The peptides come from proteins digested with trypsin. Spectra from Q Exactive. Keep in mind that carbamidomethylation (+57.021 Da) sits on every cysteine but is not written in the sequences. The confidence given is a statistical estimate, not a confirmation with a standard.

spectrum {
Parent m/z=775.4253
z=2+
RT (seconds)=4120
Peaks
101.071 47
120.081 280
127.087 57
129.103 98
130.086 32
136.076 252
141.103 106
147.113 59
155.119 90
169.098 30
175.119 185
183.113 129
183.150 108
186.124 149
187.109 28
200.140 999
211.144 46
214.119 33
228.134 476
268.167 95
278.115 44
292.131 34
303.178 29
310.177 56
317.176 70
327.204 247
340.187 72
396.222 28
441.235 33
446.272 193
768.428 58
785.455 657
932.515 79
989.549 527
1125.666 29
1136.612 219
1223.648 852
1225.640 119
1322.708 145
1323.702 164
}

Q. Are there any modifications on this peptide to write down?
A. No.

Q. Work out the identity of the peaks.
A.
120.081 → imm. F
169.098 → VS-H2O internal
175.119 → y1+
183.150 → PI-CO internal
187.109 → VS internal
200.140 → a2+
211.144 → PI internal
228.134 → b2+
292.131 → SFG internal
310.177 → b3-NH3+
327.204 → b3+
340.187 → PIE internal
396.222 → b4-H2O+
441.235 → PIET internal
446.272 → y4+
768.428 → y7-NH3+
785.455 → y7+
932.515 → y8+
989.549 → y9+
1136.612 → y10+
1223.648 → y11+
1322.708 → y12+
1323.702 → y12+ isotope

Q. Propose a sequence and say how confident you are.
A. NLVSFGFPIETAVR (prob. 99%)

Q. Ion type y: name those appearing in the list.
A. y1, y4, y7, y8, y9, y10, y11 and y12.

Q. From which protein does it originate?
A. N-acetylglucosamine-6-phosphate deacetylase (HMPREF9195_01385, A0AA87NU25, Treponema medium), residues 328 to 341.